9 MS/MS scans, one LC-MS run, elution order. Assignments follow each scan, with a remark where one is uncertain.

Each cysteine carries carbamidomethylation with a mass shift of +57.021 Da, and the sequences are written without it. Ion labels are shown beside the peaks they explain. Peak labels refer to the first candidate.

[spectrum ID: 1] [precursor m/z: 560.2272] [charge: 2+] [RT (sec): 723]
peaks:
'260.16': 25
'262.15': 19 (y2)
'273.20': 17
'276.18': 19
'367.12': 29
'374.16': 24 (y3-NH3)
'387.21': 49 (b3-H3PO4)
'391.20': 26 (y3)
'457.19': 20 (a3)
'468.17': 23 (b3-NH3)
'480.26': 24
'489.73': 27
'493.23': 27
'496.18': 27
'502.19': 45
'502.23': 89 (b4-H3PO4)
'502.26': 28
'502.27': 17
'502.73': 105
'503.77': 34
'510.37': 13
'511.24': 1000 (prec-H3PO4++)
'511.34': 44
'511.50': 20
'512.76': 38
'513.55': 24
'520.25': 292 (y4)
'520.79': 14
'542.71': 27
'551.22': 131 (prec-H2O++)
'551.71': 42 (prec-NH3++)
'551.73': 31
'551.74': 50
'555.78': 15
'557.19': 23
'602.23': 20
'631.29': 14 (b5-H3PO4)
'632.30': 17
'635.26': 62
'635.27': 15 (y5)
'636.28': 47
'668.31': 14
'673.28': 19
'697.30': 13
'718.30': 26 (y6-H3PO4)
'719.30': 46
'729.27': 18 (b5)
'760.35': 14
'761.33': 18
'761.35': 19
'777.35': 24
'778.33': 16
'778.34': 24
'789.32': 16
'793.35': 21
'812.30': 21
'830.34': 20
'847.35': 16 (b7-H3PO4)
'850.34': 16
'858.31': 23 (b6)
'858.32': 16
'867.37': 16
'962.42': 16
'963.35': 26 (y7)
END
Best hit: RFT(+79.97)DEESR (confidence 0.99)

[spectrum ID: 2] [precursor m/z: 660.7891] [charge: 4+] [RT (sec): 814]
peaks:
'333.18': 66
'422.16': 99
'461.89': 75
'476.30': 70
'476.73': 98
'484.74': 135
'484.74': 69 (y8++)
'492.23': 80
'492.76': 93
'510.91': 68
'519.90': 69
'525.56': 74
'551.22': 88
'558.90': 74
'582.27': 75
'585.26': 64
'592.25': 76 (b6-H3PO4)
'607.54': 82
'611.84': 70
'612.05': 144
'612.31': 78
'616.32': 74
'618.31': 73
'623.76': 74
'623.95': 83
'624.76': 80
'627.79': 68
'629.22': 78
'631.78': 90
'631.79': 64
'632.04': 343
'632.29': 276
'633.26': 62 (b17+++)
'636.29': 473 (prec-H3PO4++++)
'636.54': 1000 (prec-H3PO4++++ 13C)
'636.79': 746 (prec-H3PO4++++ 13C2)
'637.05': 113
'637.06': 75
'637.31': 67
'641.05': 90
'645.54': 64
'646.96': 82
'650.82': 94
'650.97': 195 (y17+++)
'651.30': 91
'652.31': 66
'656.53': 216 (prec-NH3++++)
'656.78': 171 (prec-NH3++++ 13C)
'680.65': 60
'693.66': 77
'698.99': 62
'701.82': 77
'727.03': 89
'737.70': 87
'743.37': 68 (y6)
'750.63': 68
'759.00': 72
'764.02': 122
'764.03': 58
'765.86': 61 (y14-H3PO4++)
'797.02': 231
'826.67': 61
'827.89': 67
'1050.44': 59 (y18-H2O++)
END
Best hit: DHNVGS(+79.97)PPKSPTHAS(+79.97)PQHTQTEK (confidence 0.30); DHNVGS(+79.97)PPKS(+79.97)PTHASPQHTQTEK (confidence 0.20); DHNVGSPPKS(+79.97)PTHAS(+79.97)PQHTQTEK (confidence 0.05); something unlisted (confidence 0.45)
These differ only in where the modification sits.

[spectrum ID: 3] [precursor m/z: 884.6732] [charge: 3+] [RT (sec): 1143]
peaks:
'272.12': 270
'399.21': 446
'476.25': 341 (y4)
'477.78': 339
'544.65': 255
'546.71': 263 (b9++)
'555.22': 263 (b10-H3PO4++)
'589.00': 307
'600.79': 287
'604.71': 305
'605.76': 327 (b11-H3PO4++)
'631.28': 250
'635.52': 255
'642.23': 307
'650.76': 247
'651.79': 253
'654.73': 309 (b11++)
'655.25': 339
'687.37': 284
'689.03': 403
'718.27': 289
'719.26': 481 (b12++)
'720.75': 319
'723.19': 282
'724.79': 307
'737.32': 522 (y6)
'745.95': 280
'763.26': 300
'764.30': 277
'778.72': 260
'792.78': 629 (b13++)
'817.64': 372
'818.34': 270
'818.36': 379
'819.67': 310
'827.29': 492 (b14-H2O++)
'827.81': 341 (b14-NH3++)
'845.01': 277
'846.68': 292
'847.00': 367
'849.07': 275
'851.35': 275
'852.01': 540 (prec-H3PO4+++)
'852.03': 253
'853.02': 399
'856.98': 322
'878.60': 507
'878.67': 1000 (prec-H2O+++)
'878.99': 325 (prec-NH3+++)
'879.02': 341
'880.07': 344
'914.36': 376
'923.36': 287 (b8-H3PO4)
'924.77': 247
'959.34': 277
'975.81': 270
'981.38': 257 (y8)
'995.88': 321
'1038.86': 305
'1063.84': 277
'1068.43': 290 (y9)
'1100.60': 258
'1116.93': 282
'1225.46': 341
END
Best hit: S(+79.97)NNS(+79.97)RKSSADTEFSDECTTAER (confidence 0.25); S(+79.97)NNSRKS(+79.97)SADTEFSDECTTAER (confidence 0.20); S(+79.97)NNSRKSS(+79.97)ADTEFSDECTTAER (confidence 0.20); SNNS(+79.97)RKS(+79.97)SADTEFSDECTTAER (confidence 0.05); something unlisted (confidence 0.30)
These differ only in where the modification sits.

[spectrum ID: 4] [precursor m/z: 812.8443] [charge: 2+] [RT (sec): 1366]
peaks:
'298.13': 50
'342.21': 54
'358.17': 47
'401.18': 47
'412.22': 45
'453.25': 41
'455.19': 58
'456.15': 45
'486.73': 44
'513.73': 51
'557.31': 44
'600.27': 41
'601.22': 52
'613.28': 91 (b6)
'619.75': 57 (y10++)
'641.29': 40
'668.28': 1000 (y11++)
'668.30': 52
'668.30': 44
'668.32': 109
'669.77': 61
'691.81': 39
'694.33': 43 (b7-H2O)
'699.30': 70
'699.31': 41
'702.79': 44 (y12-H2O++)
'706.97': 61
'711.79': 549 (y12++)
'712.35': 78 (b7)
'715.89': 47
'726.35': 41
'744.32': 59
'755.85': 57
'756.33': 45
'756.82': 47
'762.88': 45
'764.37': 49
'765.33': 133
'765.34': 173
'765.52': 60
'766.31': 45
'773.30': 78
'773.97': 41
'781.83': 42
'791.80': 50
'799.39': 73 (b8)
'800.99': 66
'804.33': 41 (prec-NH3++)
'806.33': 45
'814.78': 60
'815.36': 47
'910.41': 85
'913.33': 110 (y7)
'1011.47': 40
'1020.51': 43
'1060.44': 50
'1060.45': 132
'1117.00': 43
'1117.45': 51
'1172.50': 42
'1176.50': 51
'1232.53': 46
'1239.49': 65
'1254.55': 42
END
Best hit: TTSPPEVSGY(+79.97)SYEK (confidence 0.35); TTSPPEVSGYS(+79.97)YEK (confidence 0.25); TTSPPEVSGYSY(+79.97)EK (confidence 0.20); TTSPPEVS(+79.97)GYSYEK (confidence 0.10)
These differ only in where the modification sits.

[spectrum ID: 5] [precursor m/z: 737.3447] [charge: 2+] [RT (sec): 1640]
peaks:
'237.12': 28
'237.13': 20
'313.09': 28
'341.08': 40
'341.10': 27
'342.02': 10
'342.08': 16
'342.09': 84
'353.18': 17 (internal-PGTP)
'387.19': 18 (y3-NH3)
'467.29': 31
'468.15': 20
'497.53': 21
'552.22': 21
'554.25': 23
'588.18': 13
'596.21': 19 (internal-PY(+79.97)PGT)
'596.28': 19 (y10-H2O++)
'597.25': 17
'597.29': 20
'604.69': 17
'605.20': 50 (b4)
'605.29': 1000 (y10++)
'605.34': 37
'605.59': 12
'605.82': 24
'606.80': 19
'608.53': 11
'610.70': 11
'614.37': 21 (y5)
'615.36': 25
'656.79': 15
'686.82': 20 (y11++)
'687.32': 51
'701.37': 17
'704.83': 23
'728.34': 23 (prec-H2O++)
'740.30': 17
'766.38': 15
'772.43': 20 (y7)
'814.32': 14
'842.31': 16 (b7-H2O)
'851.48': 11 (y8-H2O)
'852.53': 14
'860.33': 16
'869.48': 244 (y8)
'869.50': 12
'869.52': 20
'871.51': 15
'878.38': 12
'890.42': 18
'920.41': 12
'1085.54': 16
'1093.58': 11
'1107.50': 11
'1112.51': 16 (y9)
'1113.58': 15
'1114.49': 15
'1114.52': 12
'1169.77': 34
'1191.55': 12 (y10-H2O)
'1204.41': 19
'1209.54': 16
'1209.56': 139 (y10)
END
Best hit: TYPY(+79.97)PGTPITQR (confidence 0.99)

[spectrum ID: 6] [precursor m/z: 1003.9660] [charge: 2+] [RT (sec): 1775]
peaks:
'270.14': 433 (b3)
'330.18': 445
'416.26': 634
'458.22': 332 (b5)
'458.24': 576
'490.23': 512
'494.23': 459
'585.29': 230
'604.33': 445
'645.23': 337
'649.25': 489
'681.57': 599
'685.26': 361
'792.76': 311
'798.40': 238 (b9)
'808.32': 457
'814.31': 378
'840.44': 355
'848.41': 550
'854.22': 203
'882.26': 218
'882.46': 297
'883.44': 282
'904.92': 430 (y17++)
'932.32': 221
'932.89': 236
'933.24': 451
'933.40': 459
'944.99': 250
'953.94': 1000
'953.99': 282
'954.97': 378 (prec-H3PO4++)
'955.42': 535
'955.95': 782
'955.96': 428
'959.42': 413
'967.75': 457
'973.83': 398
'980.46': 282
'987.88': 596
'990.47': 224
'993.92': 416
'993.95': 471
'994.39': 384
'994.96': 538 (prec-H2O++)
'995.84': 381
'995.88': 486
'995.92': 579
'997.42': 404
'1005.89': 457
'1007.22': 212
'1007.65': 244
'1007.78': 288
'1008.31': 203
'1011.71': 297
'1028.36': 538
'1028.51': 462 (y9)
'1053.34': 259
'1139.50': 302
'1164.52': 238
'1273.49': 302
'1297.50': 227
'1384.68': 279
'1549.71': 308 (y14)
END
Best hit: TPASTPVSGT(+79.97)PQASPMIER (confidence 0.55); TPASTPVS(+79.97)GTPQASPMIER (confidence 0.25); TPASTPVSGTPQAS(+79.97)PMIER (confidence 0.10)
These differ only in where the modification sits.

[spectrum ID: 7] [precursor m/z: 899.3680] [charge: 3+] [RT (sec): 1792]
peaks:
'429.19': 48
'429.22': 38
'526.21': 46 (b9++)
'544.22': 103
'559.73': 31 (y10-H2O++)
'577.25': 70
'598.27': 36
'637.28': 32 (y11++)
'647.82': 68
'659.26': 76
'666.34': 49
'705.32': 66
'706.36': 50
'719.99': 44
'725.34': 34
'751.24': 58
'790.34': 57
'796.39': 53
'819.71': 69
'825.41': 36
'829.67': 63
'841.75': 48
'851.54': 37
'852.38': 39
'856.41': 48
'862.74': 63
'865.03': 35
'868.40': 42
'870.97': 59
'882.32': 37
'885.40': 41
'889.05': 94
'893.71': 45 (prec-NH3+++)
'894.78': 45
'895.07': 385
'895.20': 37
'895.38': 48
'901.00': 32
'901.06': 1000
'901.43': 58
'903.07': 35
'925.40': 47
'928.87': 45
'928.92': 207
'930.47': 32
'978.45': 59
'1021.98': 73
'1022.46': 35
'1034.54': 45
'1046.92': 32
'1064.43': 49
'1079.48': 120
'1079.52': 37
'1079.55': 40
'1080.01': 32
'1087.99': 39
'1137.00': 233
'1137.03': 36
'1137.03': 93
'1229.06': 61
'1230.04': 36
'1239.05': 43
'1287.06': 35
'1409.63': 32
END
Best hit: (-17.03)-QVQHEESTEGEADHSGY(+79.97)AGELGFR (confidence 0.45); (-17.03)-QVQHEESTEGEADHS(+79.97)GYAGELGFR (confidence 0.10); something unlisted (confidence 0.45)
These differ only in where the modification sits.

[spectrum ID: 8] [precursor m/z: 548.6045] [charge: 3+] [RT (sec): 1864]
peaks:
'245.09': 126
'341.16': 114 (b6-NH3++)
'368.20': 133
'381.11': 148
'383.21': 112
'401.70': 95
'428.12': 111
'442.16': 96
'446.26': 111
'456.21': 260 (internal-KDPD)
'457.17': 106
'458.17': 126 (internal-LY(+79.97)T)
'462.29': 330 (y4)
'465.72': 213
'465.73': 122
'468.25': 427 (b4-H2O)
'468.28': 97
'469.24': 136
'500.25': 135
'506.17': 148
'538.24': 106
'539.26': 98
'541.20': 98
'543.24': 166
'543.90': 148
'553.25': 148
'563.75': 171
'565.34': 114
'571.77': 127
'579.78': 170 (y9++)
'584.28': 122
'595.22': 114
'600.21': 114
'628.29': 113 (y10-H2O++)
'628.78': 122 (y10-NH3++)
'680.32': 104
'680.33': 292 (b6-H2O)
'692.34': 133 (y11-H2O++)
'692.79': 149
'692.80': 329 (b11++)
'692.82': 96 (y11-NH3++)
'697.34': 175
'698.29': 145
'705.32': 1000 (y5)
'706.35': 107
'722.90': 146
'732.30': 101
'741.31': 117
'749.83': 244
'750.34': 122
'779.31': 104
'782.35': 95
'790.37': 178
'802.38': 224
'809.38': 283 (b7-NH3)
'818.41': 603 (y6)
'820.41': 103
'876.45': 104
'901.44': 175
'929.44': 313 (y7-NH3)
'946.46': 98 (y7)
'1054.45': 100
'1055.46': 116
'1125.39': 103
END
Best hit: ELKDPDQLY(+79.97)TTLK (confidence 0.99)

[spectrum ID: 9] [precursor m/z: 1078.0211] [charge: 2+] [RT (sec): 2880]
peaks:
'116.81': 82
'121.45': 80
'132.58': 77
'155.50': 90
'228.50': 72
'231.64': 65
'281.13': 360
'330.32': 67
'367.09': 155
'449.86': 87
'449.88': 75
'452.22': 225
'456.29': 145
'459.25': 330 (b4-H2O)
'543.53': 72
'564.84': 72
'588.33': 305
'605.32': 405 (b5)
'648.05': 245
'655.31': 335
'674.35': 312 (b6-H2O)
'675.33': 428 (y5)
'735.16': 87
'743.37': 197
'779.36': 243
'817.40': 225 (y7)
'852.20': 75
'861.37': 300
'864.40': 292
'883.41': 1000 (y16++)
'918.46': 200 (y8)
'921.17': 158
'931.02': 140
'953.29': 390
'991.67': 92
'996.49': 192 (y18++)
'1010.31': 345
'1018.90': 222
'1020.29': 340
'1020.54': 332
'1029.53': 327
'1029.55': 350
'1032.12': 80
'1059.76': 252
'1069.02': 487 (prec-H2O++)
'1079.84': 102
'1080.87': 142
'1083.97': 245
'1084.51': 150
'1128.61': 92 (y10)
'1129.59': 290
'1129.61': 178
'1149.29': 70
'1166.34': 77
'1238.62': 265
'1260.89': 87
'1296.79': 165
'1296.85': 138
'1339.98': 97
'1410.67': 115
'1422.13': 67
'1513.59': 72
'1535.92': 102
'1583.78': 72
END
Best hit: YLLSQSS(+79.97)PAPLTAAEEELR (confidence 0.65); YLLSQS(+79.97)SPAPLTAAEEELR (confidence 0.20); something unlisted (confidence 0.15)
These differ only in where the modification sits.

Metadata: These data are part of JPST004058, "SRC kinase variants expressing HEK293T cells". The sample comes from Homo sapiens. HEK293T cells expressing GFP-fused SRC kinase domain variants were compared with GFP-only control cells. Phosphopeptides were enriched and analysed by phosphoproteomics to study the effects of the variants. Sample conditions: strain: HEK293T; material: cell lysate; extract: TiO2 phosphopeptide enrichment. Protease: trypsin.